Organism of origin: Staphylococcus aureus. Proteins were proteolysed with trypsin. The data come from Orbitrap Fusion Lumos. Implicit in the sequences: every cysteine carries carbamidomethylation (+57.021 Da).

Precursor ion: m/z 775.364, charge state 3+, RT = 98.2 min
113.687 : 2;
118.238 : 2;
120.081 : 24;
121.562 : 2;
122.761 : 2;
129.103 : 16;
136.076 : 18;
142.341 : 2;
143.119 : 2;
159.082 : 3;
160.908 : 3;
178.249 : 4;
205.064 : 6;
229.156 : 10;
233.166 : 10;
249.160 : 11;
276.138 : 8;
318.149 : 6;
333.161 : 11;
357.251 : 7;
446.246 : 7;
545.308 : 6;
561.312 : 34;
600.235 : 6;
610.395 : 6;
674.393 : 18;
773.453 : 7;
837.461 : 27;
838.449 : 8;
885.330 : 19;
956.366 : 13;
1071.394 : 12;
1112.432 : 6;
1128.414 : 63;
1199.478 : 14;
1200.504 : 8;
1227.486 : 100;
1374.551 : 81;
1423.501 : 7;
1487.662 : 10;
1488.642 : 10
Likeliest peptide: DGSEETHEADGVFIYIGM[+15.9949]KPL
Confidence in the match: secure
Modifications: oxidation on M18
Explained intensity: 77%
Backbone bonds with an ion: 11 of 20
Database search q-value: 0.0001
Source protein: Thioredoxin reductase (trxB, P66010)
Species: Staphylococcus aureus
Order taken from the database: D1-E8, G17-M18, P20-L21
Fragment matches: imm(F) = 120.08, imm(Y) = 136.08, internal GM[+15.9949] = 205.06, y2 = 229.16, internal M[+15.9949]K = 276.14, internal IGM[+15.9949] = 318.15, internal GM[+15.9949]K = 333.16, y3 = 357.25, internal IGM[+15.9949]K = 446.25, y5 = 561.31, y6-CH4SO = 610.40, y6 = 674.39, y7 = 837.46, b8 = 885.33, b9 = 956.37, b10 = 1071.39, b11 = 1128.41, b12 = 1227.49, b13 = 1374.55